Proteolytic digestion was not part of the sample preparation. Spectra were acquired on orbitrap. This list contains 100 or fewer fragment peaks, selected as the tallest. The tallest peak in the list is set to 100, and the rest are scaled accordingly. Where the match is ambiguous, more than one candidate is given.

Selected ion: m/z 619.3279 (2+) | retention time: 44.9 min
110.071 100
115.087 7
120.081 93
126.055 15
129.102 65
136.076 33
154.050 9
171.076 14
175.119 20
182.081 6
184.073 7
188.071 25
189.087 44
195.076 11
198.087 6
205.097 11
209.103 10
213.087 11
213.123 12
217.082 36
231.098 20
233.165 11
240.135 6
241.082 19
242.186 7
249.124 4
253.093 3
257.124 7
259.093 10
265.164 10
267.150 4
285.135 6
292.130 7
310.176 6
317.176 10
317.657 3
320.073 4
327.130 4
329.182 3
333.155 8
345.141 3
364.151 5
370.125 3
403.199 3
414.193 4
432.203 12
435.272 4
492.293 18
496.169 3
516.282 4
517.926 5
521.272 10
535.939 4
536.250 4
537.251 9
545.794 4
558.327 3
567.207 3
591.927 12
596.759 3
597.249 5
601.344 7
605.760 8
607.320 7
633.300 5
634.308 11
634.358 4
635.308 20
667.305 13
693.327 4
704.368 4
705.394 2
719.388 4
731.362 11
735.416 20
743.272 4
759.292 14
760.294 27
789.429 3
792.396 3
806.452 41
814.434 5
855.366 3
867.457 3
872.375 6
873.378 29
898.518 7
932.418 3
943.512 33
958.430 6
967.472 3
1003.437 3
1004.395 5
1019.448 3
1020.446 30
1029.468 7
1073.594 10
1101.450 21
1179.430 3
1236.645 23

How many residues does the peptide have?
It contains 10 residues.

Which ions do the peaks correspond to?
110.07 is immonium H, 120.08 is immonium F, 175.12 is y1, 267.15 is a2, 414.19 is b3-H2O, 432.20 is b3, 435.27 is y3, 492.29 is y4, 545.79 is y9^2+, 607.32 is y5, 735.42 is y6, 789.43 is y7-NH3, 806.45 is y7, 943.51 is y8

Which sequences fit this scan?
FFHAKDGIFR
ID confidence: 99%
Runners-up: n/a

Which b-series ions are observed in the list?
b3.

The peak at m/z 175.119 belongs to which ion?
m/z 175.119 = y1; the last residue (R), charge 1+.